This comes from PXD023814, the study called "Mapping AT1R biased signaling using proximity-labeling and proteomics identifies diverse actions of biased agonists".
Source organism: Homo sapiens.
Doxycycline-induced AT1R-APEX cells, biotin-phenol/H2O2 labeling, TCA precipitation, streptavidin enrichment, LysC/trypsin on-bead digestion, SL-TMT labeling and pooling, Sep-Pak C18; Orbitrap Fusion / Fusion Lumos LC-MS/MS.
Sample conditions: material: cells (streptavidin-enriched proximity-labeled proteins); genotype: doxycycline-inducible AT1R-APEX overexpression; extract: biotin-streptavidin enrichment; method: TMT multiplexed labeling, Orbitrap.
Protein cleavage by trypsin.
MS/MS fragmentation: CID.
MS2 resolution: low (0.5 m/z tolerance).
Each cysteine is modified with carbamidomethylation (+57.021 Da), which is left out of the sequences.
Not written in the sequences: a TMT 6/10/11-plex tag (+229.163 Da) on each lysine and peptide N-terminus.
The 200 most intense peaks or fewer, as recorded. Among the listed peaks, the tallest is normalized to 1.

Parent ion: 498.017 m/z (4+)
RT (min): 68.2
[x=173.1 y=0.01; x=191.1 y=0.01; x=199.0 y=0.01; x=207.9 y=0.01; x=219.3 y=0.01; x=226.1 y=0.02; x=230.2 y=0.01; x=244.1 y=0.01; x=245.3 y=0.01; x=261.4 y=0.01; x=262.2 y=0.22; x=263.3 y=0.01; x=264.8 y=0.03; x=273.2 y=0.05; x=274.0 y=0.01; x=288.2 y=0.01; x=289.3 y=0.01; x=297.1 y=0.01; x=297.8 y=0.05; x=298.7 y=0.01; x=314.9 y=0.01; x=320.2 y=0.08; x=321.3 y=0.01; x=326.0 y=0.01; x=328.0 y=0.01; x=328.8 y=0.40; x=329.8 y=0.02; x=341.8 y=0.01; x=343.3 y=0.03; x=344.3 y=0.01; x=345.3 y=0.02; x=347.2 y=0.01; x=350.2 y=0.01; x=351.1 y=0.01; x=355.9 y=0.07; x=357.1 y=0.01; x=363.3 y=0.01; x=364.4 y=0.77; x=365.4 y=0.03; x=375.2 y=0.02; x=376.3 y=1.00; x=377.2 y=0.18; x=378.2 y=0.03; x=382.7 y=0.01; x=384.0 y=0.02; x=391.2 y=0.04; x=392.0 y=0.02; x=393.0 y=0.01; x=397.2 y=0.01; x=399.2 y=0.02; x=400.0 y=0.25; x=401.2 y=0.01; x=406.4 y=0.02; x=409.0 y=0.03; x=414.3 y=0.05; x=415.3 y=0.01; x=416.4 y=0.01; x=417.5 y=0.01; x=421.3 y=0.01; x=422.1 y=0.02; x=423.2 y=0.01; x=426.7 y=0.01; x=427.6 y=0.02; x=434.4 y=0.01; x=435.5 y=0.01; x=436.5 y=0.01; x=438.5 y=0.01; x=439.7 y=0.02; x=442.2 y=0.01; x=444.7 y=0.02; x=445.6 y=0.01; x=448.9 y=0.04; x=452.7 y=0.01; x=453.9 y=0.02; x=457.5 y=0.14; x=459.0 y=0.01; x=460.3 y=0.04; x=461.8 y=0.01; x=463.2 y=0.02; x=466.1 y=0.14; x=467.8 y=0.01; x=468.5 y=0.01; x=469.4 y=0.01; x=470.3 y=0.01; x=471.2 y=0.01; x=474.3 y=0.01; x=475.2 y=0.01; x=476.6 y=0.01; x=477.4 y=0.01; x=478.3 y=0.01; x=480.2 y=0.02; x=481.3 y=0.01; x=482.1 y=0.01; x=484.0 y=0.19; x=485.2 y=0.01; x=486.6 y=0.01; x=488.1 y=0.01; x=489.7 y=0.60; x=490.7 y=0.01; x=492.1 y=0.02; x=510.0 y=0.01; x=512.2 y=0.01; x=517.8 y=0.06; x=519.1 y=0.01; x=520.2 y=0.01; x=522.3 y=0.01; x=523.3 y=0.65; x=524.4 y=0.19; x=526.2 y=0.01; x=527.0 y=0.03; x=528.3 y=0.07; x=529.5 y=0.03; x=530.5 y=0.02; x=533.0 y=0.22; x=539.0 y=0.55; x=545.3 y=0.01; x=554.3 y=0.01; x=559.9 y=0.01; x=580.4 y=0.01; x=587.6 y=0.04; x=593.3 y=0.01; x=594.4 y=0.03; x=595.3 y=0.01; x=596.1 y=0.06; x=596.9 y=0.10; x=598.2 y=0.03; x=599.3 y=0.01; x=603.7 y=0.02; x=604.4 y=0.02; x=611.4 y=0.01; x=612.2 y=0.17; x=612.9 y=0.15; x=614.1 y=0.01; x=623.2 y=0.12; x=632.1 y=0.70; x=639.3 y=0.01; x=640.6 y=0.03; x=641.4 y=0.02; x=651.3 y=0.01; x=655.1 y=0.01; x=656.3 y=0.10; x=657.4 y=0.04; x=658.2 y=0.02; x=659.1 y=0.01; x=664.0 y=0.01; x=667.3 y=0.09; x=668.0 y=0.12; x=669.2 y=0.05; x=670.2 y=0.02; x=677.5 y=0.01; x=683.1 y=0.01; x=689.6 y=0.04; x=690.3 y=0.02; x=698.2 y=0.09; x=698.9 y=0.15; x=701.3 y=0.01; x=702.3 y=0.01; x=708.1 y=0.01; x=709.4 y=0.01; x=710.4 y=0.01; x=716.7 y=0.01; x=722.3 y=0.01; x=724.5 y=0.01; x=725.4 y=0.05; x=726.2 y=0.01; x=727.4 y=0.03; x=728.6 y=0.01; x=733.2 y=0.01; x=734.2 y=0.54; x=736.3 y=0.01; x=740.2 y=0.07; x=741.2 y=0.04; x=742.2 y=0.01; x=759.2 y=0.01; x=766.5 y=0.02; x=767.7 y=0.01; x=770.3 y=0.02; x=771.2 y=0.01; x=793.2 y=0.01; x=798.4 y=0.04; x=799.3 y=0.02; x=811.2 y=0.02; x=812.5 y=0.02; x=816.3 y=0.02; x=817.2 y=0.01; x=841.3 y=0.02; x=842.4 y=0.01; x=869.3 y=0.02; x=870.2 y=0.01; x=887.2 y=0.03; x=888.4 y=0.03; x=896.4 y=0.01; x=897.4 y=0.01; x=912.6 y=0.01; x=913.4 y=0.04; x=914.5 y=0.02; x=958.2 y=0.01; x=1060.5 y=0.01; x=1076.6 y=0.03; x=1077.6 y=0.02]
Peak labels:
376.3 → y1
523.3 → y2
262.2 → y2²⁺
594.4 → y3
632.1 → y9²⁺
667.3 → y10²⁺
343.3 → b1
414.3 → b2
528.3 → b3
656.3 → b4
328.8 → b4²⁺
727.4 → b5
364.4 → b5²⁺
400.0 → b6²⁺
612.2 → b9²⁺
698.2 → b11²⁺
734.2 → b12²⁺
457.5 → b7²⁺ or y6²⁺
539.0 → y7²⁺ or b8²⁺
377.2 → y1 iso1
415.3 → b2 iso1
524.4 → y2 iso1
595.3 → y3 iso1
657.4 → b4 iso1
Best candidate: LANQAADYFGDAFK, probability 0.99
Mods: only the fixed ones
Formula: C86[13C]8H139N19[15N]2O26
Bond coverage: 10 of 13
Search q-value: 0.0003
Observed mass: 1988.039 Da
Order not shown by the fragments: D7-F9, G10-D11